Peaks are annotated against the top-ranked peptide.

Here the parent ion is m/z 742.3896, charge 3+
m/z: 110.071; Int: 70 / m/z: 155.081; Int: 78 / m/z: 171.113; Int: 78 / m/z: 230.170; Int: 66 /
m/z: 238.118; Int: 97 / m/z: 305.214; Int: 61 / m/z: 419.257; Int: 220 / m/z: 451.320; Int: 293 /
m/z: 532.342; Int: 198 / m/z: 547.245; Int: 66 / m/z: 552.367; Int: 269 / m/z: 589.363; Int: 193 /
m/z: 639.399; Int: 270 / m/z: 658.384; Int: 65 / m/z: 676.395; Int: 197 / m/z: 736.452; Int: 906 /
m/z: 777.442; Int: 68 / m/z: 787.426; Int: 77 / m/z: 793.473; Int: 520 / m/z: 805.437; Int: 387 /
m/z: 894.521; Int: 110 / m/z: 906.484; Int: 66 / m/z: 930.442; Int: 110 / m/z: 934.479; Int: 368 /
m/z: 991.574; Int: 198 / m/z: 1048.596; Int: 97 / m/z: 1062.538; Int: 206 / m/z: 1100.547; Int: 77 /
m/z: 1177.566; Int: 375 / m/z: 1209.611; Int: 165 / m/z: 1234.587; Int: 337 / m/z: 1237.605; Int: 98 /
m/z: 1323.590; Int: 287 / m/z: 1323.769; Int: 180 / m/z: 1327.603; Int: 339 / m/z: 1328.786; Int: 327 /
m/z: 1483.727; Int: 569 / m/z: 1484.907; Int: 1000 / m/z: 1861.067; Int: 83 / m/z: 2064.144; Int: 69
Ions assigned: 451.320 (y1 +K[TMTpro]), 552.367 (y2 +T), 639.399 (y3 +S), 736.452 (y4 +P), 793.473 (y5 +G), 894.521 (y6 +T), 991.574 (y7 +P), 1048.596 (y8 +G), 419.257 (b1 +[TMTpro]-N), 532.342 (b2 +I), 589.363 (b3 +G), 676.395 (b4 +S), 805.437 (b5 +E), 934.479 (b6 +E), 1062.538 (b7 +Q), 1177.566 (b8 +D), 1234.587 (b9 +G), 658.384 (b4-H2O), 787.426 (b5-H2O), 777.442 (a5), 906.484 (a6), 155.081 (int GP), 171.113 (int IG), 305.214 (cleaved tag)
Interpretation: [TMTpro]-NIGSEEQDGPTGPSTK[TMTpro]
Match confidence: near certain, 99%
Alternative assignments: n/a
Chemical formula: C81[13C]14H155N21[15N]4O35
Monoisotopic mass: 2224.1469 Da
Error: +0.1 ppm
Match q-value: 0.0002
Source protein: Caskin-2 (Caskin2, A6HKQ8)
Position in protein: 1163-1178
Order not shown by the fragments: none

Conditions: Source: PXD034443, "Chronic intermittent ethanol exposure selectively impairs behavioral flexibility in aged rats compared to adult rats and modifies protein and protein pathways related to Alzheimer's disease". Organism: Rattus norvegicus. The sample: material: hippocampus; time: young adult (8 weeks old at start); tmt mix: ethanol gavage and water gavage rats; fraction: 16. Digestion of the proteins employed trypsin. Data acquired on Q Exactive HF.